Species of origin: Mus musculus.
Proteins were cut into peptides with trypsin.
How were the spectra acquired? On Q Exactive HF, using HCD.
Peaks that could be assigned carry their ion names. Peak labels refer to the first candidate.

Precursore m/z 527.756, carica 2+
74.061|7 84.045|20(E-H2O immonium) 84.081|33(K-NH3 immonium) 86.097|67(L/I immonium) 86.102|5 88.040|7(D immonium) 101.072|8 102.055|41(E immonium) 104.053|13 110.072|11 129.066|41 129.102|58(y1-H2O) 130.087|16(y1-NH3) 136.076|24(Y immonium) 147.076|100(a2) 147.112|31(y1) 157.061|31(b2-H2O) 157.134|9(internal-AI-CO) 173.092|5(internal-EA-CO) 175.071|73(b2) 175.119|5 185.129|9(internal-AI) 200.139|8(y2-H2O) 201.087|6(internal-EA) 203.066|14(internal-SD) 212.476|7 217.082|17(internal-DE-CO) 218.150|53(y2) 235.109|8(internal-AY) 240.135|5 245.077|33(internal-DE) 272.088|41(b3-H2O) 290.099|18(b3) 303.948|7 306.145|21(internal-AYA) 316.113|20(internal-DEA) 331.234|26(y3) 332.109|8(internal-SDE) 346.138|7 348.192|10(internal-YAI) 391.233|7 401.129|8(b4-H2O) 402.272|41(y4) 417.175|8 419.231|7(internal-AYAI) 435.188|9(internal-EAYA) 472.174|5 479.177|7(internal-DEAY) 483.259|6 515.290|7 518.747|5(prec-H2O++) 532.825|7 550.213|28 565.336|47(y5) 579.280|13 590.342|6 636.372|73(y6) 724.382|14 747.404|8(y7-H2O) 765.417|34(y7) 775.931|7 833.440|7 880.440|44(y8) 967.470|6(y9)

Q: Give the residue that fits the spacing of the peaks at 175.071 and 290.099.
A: Gap of 115.028 observed, consistent with residue mass 115.027 for aspartate (D).

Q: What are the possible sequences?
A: SSDEAYAIAK
Estimated confidence: near certain, 99%
Competing matches: -

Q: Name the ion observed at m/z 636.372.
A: The signal at m/z 636.372 corresponds to y6, namely the last 6 residues (AYAIAK), charge 1+.

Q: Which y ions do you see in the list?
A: y1, y2, y3, y4, y5, y6, y7, y8 and y9.